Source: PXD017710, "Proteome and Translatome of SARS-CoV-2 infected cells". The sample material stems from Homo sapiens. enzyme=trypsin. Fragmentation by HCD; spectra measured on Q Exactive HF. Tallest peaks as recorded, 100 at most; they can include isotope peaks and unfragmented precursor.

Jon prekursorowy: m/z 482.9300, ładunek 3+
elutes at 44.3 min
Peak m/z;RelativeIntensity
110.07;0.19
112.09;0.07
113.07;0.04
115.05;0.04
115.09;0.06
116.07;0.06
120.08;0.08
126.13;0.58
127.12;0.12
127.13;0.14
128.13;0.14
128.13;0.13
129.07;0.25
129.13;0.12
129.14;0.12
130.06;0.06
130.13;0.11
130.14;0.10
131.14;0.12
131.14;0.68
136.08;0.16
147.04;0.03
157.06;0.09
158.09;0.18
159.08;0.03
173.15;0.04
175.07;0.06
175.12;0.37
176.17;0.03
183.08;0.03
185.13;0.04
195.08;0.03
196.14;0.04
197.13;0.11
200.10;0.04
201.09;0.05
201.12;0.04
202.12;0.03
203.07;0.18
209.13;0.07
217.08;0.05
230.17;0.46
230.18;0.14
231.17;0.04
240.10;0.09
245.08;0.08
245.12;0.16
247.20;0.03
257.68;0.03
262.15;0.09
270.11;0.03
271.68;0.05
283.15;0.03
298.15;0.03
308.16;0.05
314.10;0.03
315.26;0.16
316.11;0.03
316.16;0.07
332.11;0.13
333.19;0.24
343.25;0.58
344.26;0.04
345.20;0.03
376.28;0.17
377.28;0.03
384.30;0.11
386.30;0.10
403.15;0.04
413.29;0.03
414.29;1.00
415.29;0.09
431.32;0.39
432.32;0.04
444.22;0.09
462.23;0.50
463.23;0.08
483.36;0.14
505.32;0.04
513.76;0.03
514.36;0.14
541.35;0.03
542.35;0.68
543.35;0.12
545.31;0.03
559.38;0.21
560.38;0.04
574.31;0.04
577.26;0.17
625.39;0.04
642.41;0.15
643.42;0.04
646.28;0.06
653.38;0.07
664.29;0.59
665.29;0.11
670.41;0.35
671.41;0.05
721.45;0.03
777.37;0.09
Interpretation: [TMT6plex]-LAQQISDEASR
Confidence: confident, 99%
Also possible: nothing close
Modified residues: a TMT 6/10/11-plex tag on the N-terminus
Molecular formula: C57[13C]4H104N17[15N]O22
Monoisotopic mass: 1445.7677 Da
Precursor mass error: +0.3 ppm
Backbone bonds with an ion: 10 of 10
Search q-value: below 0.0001
Taxon: Homo sapiens
What each peak is: 175.12 [y1] | 262.15 [y2] | 333.19 [y3] | 462.23 [y4] | 577.26 [y5] | 664.29 [y6] | 777.37 [y7] | 343.25 [b1] | 414.29 [b2] | 542.35 [b3] | 670.41 [b4] | 158.09 [y1-NH3] | 245.12 [y2-NH3] | 316.16 [y3-NH3] | 444.22 [y4-H2O] | 646.28 [y6-H2O] | 653.38 [b4-NH3] | 315.26 [a1] | 386.30 [a2] | 514.36 [a3] | 642.41 [a4] | 159.08 [internal-AS] | 175.07 [internal-SD-CO] | 183.08 [internal-EA-H2O] | 200.10 [internal-AQ] | 201.09 [internal-EA] | 201.12 [internal-IS] | 203.07 [internal-SD] | 217.08 [internal-DE-CO] | 245.08 [internal-DE] | 314.10 [internal-SDE-H2O] | 316.11 [internal-DEA] | 332.11 [internal-SDE] | 403.15 [internal-SDEA] | 112.09 [immonium R-NH3] | 230.17 [intact tag] | 126.13 [reporter ion] | 127.12 [reporter ion] | 127.13 [reporter ion] | 128.13 [reporter ion] | 128.13 [reporter ion] | 129.13 [reporter ion] | 129.14 [reporter ion] | 130.13 [reporter ion] | 130.14 [reporter ion] | 131.14 [reporter ion] | 131.14 [reporter ion] | 231.17 [intact tag iso1] | 344.26 [b1 iso1] | 415.29 [b2 iso1] | 463.23 [y4 iso1] | 543.35 [b3 iso1] | 643.42 [a4 iso1] | 665.29 [y6 iso1] | 671.41 [b4 iso1]